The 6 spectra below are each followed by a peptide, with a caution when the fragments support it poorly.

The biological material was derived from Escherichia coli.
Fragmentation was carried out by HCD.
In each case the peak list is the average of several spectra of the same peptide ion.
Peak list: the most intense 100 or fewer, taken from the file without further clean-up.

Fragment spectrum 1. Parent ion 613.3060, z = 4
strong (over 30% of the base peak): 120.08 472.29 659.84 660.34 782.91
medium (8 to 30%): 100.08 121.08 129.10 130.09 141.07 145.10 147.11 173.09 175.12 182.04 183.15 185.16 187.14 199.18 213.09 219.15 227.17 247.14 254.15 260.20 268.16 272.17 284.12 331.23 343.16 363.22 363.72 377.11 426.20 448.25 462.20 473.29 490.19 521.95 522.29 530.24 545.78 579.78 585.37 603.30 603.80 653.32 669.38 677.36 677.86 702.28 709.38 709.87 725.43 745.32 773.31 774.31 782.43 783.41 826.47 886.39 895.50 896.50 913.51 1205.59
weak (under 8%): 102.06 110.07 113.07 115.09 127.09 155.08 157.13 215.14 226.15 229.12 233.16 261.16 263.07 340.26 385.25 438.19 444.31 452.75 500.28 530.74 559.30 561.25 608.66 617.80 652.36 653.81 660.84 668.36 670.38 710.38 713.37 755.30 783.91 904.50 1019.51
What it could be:
1. DM(+15.99)GGLPDALFVIDADH(+57.02)EHIAIK: low
2. DM(+15.99)GGLPDALFVIDADHEH(+57.02)IAIK: low
3. DM(+15.99)GGLPDALFVIDADHE(+57.02)HIAIK: very low
These differ only in where the modification sits.
Fragment matches (top candidate):
  102.06 E immonium
  110.07 H immonium
  120.08 F immonium
  121.08 F immonium iso1
  129.10 y1-H2O+
  130.09 y1-NH3+
  147.11 y1+
  260.20 y2+
  263.07 b2+
  268.16 internal-GLP
  284.12 internal-PDA
  331.23 y3+
  377.11 b4+
  426.20 b5-CH4SO+
  444.31 y4+
  452.75 y7++
  462.20 a5+
  490.19 b5+
  545.78 y9++
  603.30 y10++
  603.80 y10++ iso1
  659.84 y11++
  660.34 y11++ iso1
  660.84 y11++ iso2
  702.28 b7+
  709.38 y12++
  745.32 a8+
  755.30 b8-H2O+
  773.31 b8+
  774.31 b8+ iso1
  782.91 y13++
  783.41 y13++ iso1
  783.91 y13++ iso2
  886.39 b9+
  904.50 y7+
  1019.51 y8+
  1205.59 y10+

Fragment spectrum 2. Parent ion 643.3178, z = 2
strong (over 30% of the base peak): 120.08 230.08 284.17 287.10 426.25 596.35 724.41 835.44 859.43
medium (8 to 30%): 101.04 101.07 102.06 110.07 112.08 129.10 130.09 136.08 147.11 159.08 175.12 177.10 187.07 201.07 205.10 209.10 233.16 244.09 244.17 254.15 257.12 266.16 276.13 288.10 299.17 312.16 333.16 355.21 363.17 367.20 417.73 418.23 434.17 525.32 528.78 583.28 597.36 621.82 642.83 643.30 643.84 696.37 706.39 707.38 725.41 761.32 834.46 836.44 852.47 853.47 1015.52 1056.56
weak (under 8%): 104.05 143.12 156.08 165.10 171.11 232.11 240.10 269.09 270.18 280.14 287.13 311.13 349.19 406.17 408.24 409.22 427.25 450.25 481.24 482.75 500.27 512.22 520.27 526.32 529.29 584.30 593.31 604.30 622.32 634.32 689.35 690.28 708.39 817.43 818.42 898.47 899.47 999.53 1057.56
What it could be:
1. (+43.01)-GEGFQQAVAAHK: very high
Intensity explained: 70%
Order taken from the database: none
Fragment matches:
  101.04 b1+
  101.07 Q immonium
  102.06 E immonium
  110.07 H immonium
  120.08 F immonium
  129.10 y1-H2O+
  130.09 y1-NH3+
  143.12 internal-AV-CO
  147.11 y1+
  159.08 internal-EG-CO
  171.11 internal-AV
  177.10 internal-GF-CO
  187.07 internal-EG
  205.10 internal-GF
  209.10 internal-AH
  230.08 b2+
  257.12 internal-QQ
  266.16 y2-H2O+
  269.09 b3-H2O+
  276.13 internal-FQ
  280.14 internal-AAH
  284.17 y2+
  287.10 b3+
  288.10 b3+ iso1
  299.17 internal-QAV
  333.16 internal-GFQ
  355.21 y3+
  406.17 a4+
  408.24 y4-H2O+
  409.22 y4-NH3+
  418.23 y8-NH3++
  426.25 y4+
  427.25 y4+ iso1
  434.17 b4+
  500.27 y9++
  520.27 y10-NH3++
  525.32 y5+
  526.32 y5+ iso1
  528.78 y10++
  529.29 y10++ iso1
  584.30 y11-H2O++
  593.31 y11++
  596.35 y6+
  597.36 y6+ iso1
  634.32 parent-H2O++
  707.38 y7-NH3+
  708.39 y7-NH3+ iso1
  724.41 y7+
  725.41 y7+ iso1
  761.32 b7+
  835.44 y8-NH3+
  836.44 y8-NH3+ iso1
  852.47 y8+
  853.47 y8+ iso1
  999.53 y9+
  1056.56 y10+
  1057.56 y10+ iso1

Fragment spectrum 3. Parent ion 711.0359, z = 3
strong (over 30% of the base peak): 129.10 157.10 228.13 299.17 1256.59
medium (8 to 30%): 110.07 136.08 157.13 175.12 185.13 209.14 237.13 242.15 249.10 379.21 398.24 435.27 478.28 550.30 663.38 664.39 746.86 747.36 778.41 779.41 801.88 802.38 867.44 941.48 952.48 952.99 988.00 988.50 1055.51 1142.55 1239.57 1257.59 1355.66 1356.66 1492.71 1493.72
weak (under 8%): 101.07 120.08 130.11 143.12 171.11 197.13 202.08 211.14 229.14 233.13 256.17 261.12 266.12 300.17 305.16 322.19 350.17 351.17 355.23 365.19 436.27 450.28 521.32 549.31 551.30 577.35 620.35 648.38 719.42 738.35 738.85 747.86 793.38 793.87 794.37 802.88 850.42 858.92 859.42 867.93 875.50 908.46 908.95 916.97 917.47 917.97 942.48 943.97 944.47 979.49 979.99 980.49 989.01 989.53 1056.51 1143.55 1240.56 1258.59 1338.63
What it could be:
1. (+43.01)-IAAVLQHVNSNYDIDLFR: very high
Intensity explained: 90%
Order taken from the database: L5-Q6
Fragment matches:
  101.07 Q immonium
  110.07 H immonium
  120.08 F immonium
  129.10 a1+
  130.11 a1+ iso1
  136.08 Y immonium
  143.12 internal-AV-CO
  157.10 b1+
  171.11 internal-AV
  175.12 y1+
  202.08 internal-NS
  209.14 internal-HV-CO
  228.13 b2+
  229.14 b2+ iso1
  237.13 internal-HV
  242.15 internal-LQ
  266.12 internal-QH
  299.17 b3+
  300.17 b3+ iso1
  305.16 y2-NH3+
  322.19 y2+
  351.17 internal-HVN
  355.23 internal-AAVL
  365.19 internal-QHV
  379.21 internal-LQH
  398.24 b4+
  435.27 y3+
  436.27 y3+ iso1
  478.28 internal-VLQH
  550.30 y4+
  551.30 y4+ iso1
  663.38 y5+
  664.39 y5+ iso1
  738.35 y12-NH3++
  738.85 y12-NH3++ iso1
  746.86 y12++
  747.36 y12++ iso1
  747.86 y12++ iso2
  778.41 y6+
  779.41 y6+ iso1
  801.88 y13-H2O++
  802.38 y13-NH3++
  802.88 y13-NH3++ iso1
  858.92 y14-NH3++
  859.42 y14-NH3++ iso1
  867.44 y14++
  867.93 y14++ iso1
  875.50 b8+
  908.46 y15-NH3++
  908.95 y15-NH3++ iso1
  916.97 y15++
  917.47 y15++ iso1
  917.97 y15++ iso2
  941.48 y7+
  942.48 y7+ iso1
  943.97 y16-NH3++
  944.47 y16-NH3++ iso1
  952.48 y16++
  952.99 y16++ iso1
  979.49 y17-NH3++
  979.99 y17-NH3++ iso1
  980.49 y17-NH3++ iso2
  988.00 y17++
  988.50 y17++ iso1
  989.01 y17++ iso2
  1055.51 y8+
  1056.51 y8+ iso1
  1142.55 y9+
  1143.55 y9+ iso1
  1239.57 y10-NH3+
  1240.56 y10-NH3+ iso1
  1256.59 y10+
  1257.59 y10+ iso1
  1258.59 y10+ iso2
  1338.63 y11-NH3+
  1355.66 y11+
  1356.66 y11+ iso1
  1492.71 y12+
  1493.72 y12+ iso1

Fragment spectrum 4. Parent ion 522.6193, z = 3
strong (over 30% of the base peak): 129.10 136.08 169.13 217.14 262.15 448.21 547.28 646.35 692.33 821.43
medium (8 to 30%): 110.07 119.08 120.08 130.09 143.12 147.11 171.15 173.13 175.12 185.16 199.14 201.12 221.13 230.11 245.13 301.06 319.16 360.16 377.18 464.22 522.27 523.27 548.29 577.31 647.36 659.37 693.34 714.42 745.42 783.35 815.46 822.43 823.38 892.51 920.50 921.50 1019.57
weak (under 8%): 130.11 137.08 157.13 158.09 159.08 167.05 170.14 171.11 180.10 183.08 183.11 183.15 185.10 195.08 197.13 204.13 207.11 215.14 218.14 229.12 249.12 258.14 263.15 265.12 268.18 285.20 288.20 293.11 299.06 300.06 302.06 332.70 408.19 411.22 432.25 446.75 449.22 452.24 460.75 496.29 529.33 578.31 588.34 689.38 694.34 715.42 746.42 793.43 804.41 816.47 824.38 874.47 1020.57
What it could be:
1. KRPFYQ(+0.98)VVVADSR: very high
Intensity explained: 56%
Order taken from the database: K1-R2, P3-F4, Y5-Q6
Fragment matches:
  120.08 F immonium
  136.08 Y immonium
  137.08 Y immonium iso1
  143.12 internal-VA-CO
  158.09 y1-NH3+
  171.11 internal-VA
  171.15 internal-VV-CO
  175.12 y1+
  199.14 internal-VV
  201.12 internal-Q(+0.98)V-CO
  217.14 internal-PF-CO
  218.14 internal-PF-CO iso1
  229.12 internal-Q(+0.98)V
  245.13 internal-PF
  262.15 y2+
  263.15 y2+ iso1
  265.12 internal-YQ(+0.98)-CO
  268.18 b2-NH3+
  285.20 b2+
  293.11 internal-YQ(+0.98)
  377.18 y3+
  408.19 internal-PFY
  411.22 b6++
  448.21 y4+
  449.22 y4+ iso1
  452.24 b7-NH3++
  460.75 b7++
  529.33 b4+
  547.28 y5+
  548.29 y5+ iso1
  646.35 y6+
  647.36 y6+ iso1
  745.42 y7+
  746.42 y7+ iso1
  793.43 a6+
  804.41 b6-NH3+
  821.43 b6+
  822.43 b6+ iso1
  892.51 a7+
  920.50 b7+
  921.50 b7+ iso1
  1019.57 b8+
  1020.57 b8+ iso1

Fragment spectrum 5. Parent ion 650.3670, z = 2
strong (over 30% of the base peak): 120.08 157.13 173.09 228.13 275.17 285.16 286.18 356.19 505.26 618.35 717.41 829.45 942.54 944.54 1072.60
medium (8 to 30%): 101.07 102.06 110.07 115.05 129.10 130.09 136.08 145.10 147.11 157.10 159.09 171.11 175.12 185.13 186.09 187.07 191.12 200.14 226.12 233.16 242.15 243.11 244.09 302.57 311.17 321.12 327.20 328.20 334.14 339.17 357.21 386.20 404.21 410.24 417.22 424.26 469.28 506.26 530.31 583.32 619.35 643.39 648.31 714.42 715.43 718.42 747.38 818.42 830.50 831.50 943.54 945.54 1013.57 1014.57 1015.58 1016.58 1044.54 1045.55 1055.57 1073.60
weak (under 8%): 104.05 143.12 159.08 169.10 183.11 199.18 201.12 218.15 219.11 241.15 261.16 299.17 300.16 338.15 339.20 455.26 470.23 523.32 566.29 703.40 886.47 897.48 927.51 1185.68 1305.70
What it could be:
1. (+43.01)-ALGANLVLTEGAK: very high
Intensity explained: 61%
Order taken from the database: none
Fragment matches:
  102.06 E immonium
  115.05 b1+
  129.10 y1-H2O+
  130.09 y1-NH3+
  143.12 internal-LG-CO
  147.11 y1+
  159.08 internal-EG-CO
  171.11 internal-LG
  186.09 internal-AN
  187.07 internal-EG
  200.14 a2+
  201.12 y2-NH3+
  218.15 y2+
  228.13 b2+
  242.15 internal-LGA
  243.11 internal-GAN
  275.17 y3+
  285.16 b3+
  299.17 internal-ANL
  327.20 internal-NLV
  328.20 a4+
  356.19 b4+
  386.20 y4-H2O+
  404.21 y4+
  470.23 b5+
  505.26 y5+
  506.26 y5+ iso1
  566.29 b6-NH3+
  583.32 b6+
  618.35 y6+
  619.35 y6+ iso1
  717.41 y7+
  718.42 y7+ iso1
  830.50 y8+
  831.50 y8+ iso1
  927.51 y9-NH3+
  944.54 y9+
  945.54 y9+ iso1
  1015.58 y10+
  1016.58 y10+ iso1
  1055.57 y11-NH3+
  1072.60 y11+
  1073.60 y11+ iso1
  1185.68 y12+

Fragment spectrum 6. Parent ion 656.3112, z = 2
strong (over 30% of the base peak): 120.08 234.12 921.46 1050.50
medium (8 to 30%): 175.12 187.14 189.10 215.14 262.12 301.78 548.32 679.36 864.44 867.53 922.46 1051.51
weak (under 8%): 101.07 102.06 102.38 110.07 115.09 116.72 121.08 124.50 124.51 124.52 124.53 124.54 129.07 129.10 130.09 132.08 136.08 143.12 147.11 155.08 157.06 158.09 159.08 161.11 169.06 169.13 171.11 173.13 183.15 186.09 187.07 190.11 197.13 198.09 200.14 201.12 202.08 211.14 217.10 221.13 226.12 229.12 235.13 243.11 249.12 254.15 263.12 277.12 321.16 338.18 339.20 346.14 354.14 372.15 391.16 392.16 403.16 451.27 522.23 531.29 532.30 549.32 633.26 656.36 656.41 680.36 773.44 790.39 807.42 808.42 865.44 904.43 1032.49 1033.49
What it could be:
1. (+57.02)-GFEGGQMPLYR: very high
Intensity explained: 70%
Order taken from the database: G1-F2
Fragment matches:
  101.07 Q immonium
  102.06 E immonium
  120.08 F immonium
  121.08 F immonium iso1
  136.08 Y immonium
  158.09 y1-NH3+
  159.08 internal-EG-CO
  169.06 internal-EG-H2O
  175.12 y1+
  183.15 internal-PL-CO
  186.09 internal-GQ
  187.07 internal-EG
  211.14 internal-PL
  234.12 a2+
  235.13 a2+ iso1
  243.11 internal-GGQ
  249.12 internal-FE-CO
  262.12 b2+
  263.12 b2+ iso1
  277.12 internal-FE
  321.16 y2-NH3+
  338.18 y2+
  372.15 internal-EGGQ
  391.16 b3+
  392.16 b3+ iso1
  451.27 y3+
  531.29 y4-NH3+
  532.30 y4-NH3+ iso1
  548.32 y4+
  549.32 y4+ iso1
  633.26 b6+
  679.36 y5+
  680.36 y5+ iso1
  790.39 y6-NH3+
  807.42 y6+
  808.42 y6+ iso1
  864.44 y7+
  865.44 y7+ iso1
  904.43 y8-NH3+
  921.46 y8+
  922.46 y8+ iso1
  1032.49 y9-H2O+
  1033.49 y9-H2O+ iso1
  1050.50 y9+
  1051.51 y9+ iso1